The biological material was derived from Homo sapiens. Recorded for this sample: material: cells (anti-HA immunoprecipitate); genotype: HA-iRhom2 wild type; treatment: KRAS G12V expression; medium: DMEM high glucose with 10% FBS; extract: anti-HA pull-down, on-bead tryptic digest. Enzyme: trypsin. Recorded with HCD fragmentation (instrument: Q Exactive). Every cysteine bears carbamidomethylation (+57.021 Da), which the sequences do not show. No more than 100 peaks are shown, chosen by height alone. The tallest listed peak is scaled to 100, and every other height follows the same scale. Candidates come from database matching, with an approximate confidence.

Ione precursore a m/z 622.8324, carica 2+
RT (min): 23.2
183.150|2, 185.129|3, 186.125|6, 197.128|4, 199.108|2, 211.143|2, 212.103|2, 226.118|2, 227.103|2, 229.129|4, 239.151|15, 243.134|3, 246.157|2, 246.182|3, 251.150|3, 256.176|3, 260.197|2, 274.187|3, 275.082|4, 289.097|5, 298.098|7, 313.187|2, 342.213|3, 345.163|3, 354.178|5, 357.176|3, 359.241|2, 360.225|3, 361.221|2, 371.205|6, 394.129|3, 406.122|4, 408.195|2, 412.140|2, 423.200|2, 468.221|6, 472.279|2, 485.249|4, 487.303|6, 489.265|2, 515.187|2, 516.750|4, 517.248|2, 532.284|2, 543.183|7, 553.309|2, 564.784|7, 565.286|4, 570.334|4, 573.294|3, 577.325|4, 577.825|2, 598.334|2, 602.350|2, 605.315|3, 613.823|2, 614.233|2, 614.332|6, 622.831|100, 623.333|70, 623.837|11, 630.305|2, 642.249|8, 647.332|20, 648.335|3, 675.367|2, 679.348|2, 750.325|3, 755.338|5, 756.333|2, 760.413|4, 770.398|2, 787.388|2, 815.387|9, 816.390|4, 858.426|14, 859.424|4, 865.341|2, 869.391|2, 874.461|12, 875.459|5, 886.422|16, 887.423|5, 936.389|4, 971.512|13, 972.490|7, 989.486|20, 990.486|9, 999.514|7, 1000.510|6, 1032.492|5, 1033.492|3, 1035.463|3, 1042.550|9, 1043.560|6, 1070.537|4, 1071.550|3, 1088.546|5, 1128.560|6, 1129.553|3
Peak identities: y2 +AR at 246.157; y3 +L at 359.241; y5 +GA at 487.303; y6 +C at 647.332; y7 +I at 760.413; y8 +N at 874.461; y9 +D at 989.486; y10 2+ +R at 573.294; b2 +VR at 256.176; b3 +D at 371.205; b4 +N at 485.249; b5 +I at 598.334; b7 +CG at 815.387; b7 2+ at 408.195; b8 +A at 886.422; b9 +L at 999.514; b10 +A at 1070.537; y2-NH3 at 229.129; y3-NH3 at 342.213; y6-NH3 at 630.305; y10-NH3 at 1128.560; y10-NH3 2+ at 564.784; b2-NH3 at 239.151; b3-NH3 at 354.178; b4-NH3 at 468.221; b8-NH3 at 869.391; a5 at 570.334; a7 at 787.388; a8 at 858.426; a9 at 971.512; a10 at 1042.550; precursor-H2O 2+ at 613.823; precursor 2+ at 622.831; int. AL at 185.129; int. CGA at 289.097; int. GALA at 313.187; y10-NH3 2+ isotope at 565.286; precursor 2+ isotope at 623.333; precursor 2+ 2nd isotope at 623.837; y6 isotope at 648.335; b7 isotope at 816.390; a8 isotope at 859.424; y8 isotope at 875.459; b8 isotope at 887.423; y9 isotope at 990.486; b9 isotope at 1000.510; a10 isotope at 1043.560; b10 isotope at 1071.550
Best candidate: VRDNICGALAR
Probability: 0.99
Calculated mass: 1243.6455 Da; Mass error: +3.8 ppm; Intensity explained: 73%; Bond coverage: 10 of 10; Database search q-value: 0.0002; Source protein: Importin-4 (IPO4, Q8TEX9); Residues: 957-967; Taxon: Homo sapiens; Order not fixed by the main ion series: none